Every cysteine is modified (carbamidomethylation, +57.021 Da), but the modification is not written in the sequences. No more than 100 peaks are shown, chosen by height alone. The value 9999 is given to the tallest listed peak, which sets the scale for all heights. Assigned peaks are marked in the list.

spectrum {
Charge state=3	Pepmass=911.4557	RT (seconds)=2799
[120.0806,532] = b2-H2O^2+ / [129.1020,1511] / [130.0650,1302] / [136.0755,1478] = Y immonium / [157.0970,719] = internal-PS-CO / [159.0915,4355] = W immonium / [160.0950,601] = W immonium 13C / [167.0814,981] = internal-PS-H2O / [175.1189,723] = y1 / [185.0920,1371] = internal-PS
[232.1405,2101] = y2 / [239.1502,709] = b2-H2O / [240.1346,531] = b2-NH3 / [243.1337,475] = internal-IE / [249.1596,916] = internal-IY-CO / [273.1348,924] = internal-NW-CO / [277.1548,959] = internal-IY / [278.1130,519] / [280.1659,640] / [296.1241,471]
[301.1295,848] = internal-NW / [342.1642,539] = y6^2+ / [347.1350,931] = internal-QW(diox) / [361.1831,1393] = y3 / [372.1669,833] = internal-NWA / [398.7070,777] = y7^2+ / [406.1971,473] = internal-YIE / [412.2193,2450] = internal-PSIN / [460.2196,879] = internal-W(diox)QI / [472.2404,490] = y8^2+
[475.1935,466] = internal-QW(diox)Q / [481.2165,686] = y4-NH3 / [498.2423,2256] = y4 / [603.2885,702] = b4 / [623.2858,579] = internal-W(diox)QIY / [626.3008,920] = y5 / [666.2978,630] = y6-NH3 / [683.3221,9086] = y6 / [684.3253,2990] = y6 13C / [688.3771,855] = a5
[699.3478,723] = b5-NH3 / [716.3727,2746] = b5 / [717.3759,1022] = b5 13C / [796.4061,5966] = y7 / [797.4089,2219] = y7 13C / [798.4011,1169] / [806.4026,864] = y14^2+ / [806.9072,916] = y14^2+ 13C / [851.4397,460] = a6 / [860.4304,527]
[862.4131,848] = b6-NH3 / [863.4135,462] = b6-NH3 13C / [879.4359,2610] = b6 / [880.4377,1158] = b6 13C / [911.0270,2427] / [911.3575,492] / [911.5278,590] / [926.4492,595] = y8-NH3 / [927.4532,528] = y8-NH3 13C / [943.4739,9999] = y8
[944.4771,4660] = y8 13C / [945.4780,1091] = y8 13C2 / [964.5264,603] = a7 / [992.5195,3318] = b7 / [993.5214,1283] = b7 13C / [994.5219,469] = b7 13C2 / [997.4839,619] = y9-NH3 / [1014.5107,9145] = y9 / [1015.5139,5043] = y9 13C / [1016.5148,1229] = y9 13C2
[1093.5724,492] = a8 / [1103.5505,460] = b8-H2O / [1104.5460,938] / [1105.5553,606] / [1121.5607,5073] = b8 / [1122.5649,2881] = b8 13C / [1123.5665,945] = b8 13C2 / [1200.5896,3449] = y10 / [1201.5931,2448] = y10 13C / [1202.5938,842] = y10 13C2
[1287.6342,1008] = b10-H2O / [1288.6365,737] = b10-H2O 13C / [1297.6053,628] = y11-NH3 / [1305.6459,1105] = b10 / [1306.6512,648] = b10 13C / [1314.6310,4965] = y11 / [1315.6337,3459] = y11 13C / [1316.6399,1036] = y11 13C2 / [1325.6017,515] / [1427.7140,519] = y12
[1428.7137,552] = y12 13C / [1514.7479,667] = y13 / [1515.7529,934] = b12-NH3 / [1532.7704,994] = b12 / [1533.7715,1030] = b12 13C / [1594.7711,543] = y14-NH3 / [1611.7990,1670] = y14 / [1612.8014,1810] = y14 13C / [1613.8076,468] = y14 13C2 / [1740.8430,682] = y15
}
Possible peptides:
1. KQW(diox)QIYIEPSINWAFLGQHEGR - 90%
Modifications: dioxidation on W3; Formula: C126H182N34O35; Calculated mass: 2731.3507 Da; Precursor neutral mass: 2731.345 Da; Residues the ladder does not order: K1-Q4

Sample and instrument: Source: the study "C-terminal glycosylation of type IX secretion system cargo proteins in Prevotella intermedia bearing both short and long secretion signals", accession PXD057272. Sample organism: Prevotella intermedia ATCC 25611 = DSM 20706. Sample details: strain: ATCC 25611; medium: brain-heart infusion and tryptic soy broth with hemin, vitamin K and cysteine; time: 24 h growth. Protease used: trypsin. The instrument in this experiment was Orbitrap Fusion Lumos.